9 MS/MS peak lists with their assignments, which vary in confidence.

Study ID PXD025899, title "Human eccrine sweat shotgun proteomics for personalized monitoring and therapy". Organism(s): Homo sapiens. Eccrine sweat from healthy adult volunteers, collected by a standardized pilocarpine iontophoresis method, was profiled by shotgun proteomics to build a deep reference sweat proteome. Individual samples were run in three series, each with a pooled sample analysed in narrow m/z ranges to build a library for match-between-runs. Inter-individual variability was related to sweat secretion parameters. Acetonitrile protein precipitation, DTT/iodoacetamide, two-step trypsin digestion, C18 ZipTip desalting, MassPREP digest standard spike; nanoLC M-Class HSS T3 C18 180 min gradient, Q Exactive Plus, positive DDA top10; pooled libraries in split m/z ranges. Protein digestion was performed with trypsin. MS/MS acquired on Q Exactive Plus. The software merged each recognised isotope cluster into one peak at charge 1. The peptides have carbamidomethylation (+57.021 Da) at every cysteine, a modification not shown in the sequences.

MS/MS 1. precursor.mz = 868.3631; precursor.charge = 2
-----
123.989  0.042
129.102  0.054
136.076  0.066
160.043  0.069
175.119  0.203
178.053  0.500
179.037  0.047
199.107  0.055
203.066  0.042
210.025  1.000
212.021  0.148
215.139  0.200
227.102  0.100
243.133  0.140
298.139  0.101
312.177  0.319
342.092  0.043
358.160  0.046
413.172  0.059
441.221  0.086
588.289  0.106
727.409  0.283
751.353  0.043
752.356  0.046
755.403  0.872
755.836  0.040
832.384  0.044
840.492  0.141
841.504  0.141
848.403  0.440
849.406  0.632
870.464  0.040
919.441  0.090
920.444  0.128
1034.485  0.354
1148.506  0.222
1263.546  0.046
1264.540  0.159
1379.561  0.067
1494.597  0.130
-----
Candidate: IEDDN[Deamidated]DNAPYFEHR
Probability: 0.60
Other contenders: IEDDNDN[Deamidated]APYFEHR (0.40)
The fragments leave the site open.
Taxon: Homo sapiens
Annotation, taking the likeliest candidate: 136.076 (immonium Y); 175.119 (y1); 215.139 (a2); 243.133 (b2); 312.177 (y2); 358.160 (b3); 441.221 (y3); 588.289 (y4); 751.353 (y5); 848.403 (y6); 919.441 (y7); 1148.506 (y9); 1263.546 (y10)

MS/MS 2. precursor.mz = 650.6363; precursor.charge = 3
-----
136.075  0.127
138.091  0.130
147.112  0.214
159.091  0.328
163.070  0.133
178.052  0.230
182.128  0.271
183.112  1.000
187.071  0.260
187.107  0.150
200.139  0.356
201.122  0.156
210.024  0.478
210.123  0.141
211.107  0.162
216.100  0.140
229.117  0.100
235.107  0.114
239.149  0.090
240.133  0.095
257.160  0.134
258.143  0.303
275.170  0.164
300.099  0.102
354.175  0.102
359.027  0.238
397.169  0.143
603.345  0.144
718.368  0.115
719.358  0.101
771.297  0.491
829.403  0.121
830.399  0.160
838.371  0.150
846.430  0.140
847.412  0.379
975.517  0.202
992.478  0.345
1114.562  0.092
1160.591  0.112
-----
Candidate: QVEGMEDWKQ[Deamidated]DSQLQK
Probability: 0.55
Other contenders: Q[Deamidated]VEGMEDWKQDSQLQK (0.25); something unlisted (0.20)
The fragments leave the site open.
Annotation, taking the likeliest candidate: 138.091 (y2++); 147.112 (y1); 159.091 (immonium W); 187.071 (int. EG); 200.139 (a2); 201.122 (int. VE-CO); 210.123 (b2-H2O); 211.107 (b2-NH3); 229.117 (int. VE); 257.160 (y2-H2O); 258.143 (y2-NH3); 275.170 (y2); 397.169 (b4-NH3); 603.345 (y5); 718.368 (y6); 771.297 (b7-H2O); 829.403 (y7-H2O); 830.399 (y7-NH3); 838.371 (b14++); 847.412 (y7); 975.517 (y8)

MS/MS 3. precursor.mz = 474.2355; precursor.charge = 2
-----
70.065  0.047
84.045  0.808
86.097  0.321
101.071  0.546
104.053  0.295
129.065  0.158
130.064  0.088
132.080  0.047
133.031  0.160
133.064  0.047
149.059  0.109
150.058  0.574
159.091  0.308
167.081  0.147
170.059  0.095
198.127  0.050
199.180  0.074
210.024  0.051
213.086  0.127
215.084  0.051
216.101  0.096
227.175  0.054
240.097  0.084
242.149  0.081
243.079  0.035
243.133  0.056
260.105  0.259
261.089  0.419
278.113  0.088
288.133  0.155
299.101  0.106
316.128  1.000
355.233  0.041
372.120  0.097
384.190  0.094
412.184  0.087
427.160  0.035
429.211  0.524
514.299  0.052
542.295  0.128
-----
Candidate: WELLQQM
Probability: 0.99
PTMs: none | Cleavages seen: 5 of 6 | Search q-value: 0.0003 | Taxon: Homo sapiens
Annotation: 84.045 (immonium E-H2O); 86.097 (immonium L/I); 101.071 (immonium Q); 104.053 (immonium M); 150.058 (y1); 159.091 (immonium W); 199.180 (int. LL-CO); 227.175 (int. LL); 242.149 (int. LQ); 243.133 (int. EL); 260.105 (y2-H2O); 261.089 (y2-NH3); 278.113 (y2); 288.133 (a2); 316.128 (b2); 355.233 (int. LLQ); 429.211 (b3); 514.299 (a4); 542.295 (b4)

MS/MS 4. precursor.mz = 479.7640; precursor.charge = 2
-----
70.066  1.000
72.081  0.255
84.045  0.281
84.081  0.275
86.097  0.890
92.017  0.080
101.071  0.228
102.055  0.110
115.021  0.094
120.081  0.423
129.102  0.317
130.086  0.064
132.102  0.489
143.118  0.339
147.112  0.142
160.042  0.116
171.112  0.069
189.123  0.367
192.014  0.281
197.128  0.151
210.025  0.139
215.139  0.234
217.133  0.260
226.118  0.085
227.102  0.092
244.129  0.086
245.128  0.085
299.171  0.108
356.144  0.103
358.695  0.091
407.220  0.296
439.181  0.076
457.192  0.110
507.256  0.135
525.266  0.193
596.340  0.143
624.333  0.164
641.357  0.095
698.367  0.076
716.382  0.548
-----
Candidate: ELDKGVQGL
Probability: 0.55
Other contenders: something unlisted (0.45)
Annotation: 72.081 (immonium V); 84.045 (immonium E-H2O); 84.081 (immonium K-NH3); 86.097 (immonium L/I); 101.071 (immonium Q); 102.055 (a1); 132.102 (y1); 171.112 (y2-H2O); 189.123 (y2); 215.139 (a2); 299.171 (y3-H2O); 358.695 (y7++); 525.266 (b5-H2O); 624.333 (b6-H2O); 716.382 (y7)

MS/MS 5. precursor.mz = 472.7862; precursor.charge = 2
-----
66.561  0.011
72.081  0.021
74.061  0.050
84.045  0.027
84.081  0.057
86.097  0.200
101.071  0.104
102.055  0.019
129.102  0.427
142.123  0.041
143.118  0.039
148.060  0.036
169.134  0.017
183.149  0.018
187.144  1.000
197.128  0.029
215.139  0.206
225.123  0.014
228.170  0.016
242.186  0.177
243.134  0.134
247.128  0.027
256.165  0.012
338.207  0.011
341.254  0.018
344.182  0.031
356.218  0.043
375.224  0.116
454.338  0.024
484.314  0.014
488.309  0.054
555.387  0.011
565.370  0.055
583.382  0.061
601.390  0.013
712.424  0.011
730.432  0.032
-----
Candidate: TIEILKVE
Probability: 0.99
PTMs: none | Cleavages seen: 6 of 7 | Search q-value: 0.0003 | Taxon: Homo sapiens
Annotation: 72.081 (immonium V); 74.061 (a1); 84.045 (immonium E-H2O); 84.081 (immonium K-NH3); 86.097 (immonium L/I); 102.055 (immonium E); 148.060 (y1); 187.144 (a2); 197.128 (b2-H2O); 215.139 (b2); 225.123 (int. IE-H2O); 228.170 (int. KV); 242.186 (int. LK); 243.134 (int. IE); 247.128 (y2); 338.207 (int. IEI-H2O); 341.254 (int. LKV); 344.182 (b3); 356.218 (int. IEI); 375.224 (y3); 454.338 (int. ILKV); 484.314 (int. EILK); 488.309 (y4); 583.382 (y5-H2O); 601.390 (y5); 712.424 (y6-H2O); 730.432 (y6)

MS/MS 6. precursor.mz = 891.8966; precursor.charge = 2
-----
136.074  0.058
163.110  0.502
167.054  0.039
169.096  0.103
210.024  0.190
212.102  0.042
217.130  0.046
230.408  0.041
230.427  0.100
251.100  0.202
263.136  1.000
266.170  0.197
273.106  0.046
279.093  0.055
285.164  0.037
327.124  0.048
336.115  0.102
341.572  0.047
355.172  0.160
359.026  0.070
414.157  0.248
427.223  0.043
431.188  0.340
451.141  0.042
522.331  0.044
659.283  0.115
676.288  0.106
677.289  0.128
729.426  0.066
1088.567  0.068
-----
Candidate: DYGDLPFADIPNDSPF
Probability: 0.85
Other contenders: something unlisted (0.15)
PTMs: none | Cleavages seen: 5 of 15 | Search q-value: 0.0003 | Taxon: Homo sapiens
Annotation: 136.074 (immonium Y); 251.100 (a2); 263.136 (y2); 279.093 (b2); 327.124 (int. PND); 336.115 (b3); 414.157 (int. PNDS); 431.188 (int. PFAD); 451.141 (b4); 676.288 (y6)

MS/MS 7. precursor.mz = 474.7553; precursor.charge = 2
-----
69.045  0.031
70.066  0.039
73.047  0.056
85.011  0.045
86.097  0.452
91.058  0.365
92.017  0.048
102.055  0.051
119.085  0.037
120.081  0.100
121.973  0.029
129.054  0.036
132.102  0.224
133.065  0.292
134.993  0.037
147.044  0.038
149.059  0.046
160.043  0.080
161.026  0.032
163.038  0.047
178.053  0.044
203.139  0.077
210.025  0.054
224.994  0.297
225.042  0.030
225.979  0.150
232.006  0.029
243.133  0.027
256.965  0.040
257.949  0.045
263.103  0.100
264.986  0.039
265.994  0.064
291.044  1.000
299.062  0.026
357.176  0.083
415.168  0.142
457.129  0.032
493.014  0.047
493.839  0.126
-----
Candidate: LENLFEAL
Probability: 0.25
Other contenders: something unlisted (0.75)
Annotation: 86.097 (immonium L/I); 102.055 (immonium E); 120.081 (immonium F); 132.102 (y1); 203.139 (y2); 243.133 (b2); 357.176 (b3)

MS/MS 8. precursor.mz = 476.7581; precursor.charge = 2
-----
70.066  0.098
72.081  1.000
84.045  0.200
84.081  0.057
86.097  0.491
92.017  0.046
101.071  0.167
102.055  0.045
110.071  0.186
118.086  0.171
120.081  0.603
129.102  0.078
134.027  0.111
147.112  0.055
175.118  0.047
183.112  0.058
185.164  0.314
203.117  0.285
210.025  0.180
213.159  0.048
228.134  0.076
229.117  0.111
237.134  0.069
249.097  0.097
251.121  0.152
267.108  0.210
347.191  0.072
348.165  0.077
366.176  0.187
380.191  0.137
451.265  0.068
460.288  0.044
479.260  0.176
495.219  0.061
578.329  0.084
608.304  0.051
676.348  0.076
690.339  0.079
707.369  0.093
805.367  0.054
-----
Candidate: VIEHVEQV
Probability: 0.85
Other contenders: something unlisted (0.15)
PTMs: none | Cleavages seen: 5 of 7 | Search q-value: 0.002 | Taxon: Homo sapiens
Annotation: 72.081 (immonium V); 84.045 (immonium E-H2O); 86.097 (immonium L/I); 101.071 (immonium Q); 102.055 (immonium E); 110.071 (immonium H); 118.086 (y1); 185.164 (a2); 213.159 (b2); 228.134 (y2-H2O); 229.117 (y2-NH3); 237.134 (int. HV); 249.097 (int. EH-H2O); 267.108 (int. EH); 348.165 (int. EHV-H2O); 366.176 (int. EHV); 380.191 (int. IEH); 451.265 (a4); 479.260 (b4); 495.219 (int. EHVE); 578.329 (b5); 707.369 (b6)

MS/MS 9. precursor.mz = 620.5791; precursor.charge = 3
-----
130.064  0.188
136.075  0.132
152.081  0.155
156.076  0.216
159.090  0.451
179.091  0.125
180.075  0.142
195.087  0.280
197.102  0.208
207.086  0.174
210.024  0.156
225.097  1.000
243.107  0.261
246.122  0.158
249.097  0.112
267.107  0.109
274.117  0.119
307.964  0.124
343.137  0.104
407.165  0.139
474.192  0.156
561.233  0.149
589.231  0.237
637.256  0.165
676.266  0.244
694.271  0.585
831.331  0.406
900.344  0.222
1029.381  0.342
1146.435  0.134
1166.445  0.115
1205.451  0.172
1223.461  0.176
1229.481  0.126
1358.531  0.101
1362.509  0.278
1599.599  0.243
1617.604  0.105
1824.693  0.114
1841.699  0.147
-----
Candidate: HSSWSEGEEHGYSSGHS
Probability: 0.99
PTMs: none | Cleavages seen: 9 of 16 | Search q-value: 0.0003 | Taxon: Homo sapiens
Annotation: 136.075 (immonium Y); 159.090 (immonium W); 195.087 (int. HG); 197.102 (a2); 207.086 (b2-H2O); 225.097 (b2); 243.107 (y2); 246.122 (int. SW-CO); 249.097 (int. EH-H2O); 267.107 (int. EH); 274.117 (int. SW); 407.165 (y8-H2O++); 474.192 (y5); 637.256 (y6); 676.266 (y7-H2O); 694.271 (y7); 831.331 (y8); 900.344 (b8); 1029.381 (b9); 1146.435 (y11); 1166.445 (b10); 1205.451 (b11-H2O); 1223.461 (b11); 1362.509 (y13); 1599.599 (b15-H2O); 1617.604 (b15)